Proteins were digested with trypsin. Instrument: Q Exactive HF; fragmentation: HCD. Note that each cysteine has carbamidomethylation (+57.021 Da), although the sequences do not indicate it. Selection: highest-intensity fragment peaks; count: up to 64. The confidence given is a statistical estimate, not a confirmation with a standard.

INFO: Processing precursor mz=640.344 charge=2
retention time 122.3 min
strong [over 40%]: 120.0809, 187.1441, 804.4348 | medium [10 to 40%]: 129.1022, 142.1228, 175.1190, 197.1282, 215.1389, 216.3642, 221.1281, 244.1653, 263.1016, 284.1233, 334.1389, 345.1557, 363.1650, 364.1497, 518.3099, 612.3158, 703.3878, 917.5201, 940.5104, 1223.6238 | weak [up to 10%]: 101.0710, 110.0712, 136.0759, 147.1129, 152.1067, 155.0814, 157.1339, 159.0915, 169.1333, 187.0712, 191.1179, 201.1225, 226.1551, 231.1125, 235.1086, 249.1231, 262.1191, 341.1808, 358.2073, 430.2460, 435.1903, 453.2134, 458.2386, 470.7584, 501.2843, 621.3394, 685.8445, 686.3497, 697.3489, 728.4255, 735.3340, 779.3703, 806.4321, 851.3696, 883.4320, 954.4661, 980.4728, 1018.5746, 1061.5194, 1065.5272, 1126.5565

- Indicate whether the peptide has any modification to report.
  None.

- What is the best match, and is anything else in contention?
  GGFTITGQPVFR
Certainty: 0.99

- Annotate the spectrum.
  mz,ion
175.1190,y1
518.3099,y4
703.3878,y6
804.4348,y7
917.5201,y8
1018.5746,y9
262.1191,b3
363.1650,b4
501.2843,y4-NH3
345.1557,b4-H2O
458.2386,b5-H2O
101.0710,imm. Q
120.0809,imm. F
Apparently also in the isolation window: ITFDAFPGEPDKELNPK, 3+, precursor 639.99. Ions: y1 147.1129, b2 215.1389, y2 244.1653, y3 358.2073, y6 728.4255, y8 940.5104, y11 1223.6238